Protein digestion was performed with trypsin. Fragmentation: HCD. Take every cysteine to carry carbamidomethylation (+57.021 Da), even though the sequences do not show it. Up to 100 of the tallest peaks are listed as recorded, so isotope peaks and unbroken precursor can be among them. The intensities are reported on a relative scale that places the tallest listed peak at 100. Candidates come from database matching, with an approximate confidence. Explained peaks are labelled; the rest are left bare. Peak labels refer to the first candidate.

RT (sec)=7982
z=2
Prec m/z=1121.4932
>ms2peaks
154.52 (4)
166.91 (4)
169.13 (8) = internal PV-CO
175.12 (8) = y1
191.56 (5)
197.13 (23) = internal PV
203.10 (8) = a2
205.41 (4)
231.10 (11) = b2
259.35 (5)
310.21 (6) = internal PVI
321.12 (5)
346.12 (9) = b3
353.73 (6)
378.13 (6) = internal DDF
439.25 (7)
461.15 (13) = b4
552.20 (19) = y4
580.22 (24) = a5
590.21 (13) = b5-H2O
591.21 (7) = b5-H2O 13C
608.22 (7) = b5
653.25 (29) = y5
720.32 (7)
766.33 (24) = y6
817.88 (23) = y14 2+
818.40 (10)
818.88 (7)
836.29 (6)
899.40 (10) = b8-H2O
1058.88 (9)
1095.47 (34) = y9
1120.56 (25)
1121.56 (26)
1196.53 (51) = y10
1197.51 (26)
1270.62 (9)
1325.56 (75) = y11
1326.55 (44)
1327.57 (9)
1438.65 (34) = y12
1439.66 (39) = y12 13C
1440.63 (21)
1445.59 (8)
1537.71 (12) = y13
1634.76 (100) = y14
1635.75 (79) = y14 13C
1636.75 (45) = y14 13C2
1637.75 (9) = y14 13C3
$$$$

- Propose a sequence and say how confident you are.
  TEDDFPVIETSNQLTCGCR
Chance of being right: 0.99
Other contenders: none close

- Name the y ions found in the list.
  y1, y4, y5, y6, y9, y10, y11, y12, y13 and y14.